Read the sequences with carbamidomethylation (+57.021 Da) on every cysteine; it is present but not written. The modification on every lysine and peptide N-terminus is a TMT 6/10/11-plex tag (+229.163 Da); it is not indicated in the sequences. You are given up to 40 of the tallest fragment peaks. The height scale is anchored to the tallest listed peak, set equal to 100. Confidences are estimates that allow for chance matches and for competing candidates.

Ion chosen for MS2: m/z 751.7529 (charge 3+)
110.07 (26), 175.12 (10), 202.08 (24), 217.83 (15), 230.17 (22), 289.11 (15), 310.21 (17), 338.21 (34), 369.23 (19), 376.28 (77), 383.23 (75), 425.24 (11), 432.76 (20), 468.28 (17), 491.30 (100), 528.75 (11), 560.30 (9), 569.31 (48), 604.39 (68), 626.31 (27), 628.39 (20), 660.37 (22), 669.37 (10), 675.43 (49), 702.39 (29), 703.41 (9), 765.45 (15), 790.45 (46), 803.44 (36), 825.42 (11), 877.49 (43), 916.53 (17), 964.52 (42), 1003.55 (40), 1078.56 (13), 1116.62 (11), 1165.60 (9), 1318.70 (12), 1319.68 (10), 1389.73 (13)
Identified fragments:
mz,ion
175.12,y1
702.39,y7
803.44,y8
916.53,y9
1003.55,y10
1116.62,y11
1318.70,y13
1389.73,y14
628.39,b4
765.45,b5
383.23,b5++
432.76,b6++
468.28,b7++
569.31,b9++
669.37,b11++
560.30,b9-H2O++
660.37,b11-H2O++
202.08,internal-GGS
110.07,imm. H
230.17,whole tag
Sequence: LVAN[Deamidated]HVASDISLTGGSVVQR
Est. probability: 95%
Theoretical neutral mass: 2252.2327 Da
Bonds covered: 10 of 19
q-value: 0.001
Neutral mass: 2252.237 Da

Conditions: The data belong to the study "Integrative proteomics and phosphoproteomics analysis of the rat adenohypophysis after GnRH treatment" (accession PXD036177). This one is from Rattus norvegicus. Experimental condition: material: adenohypophysis; multiplexed conditions: negative control and GnRH (gonadorelin) treated. The digest was prepared with trypsin. Acquisition: HCD on Q Exactive HF.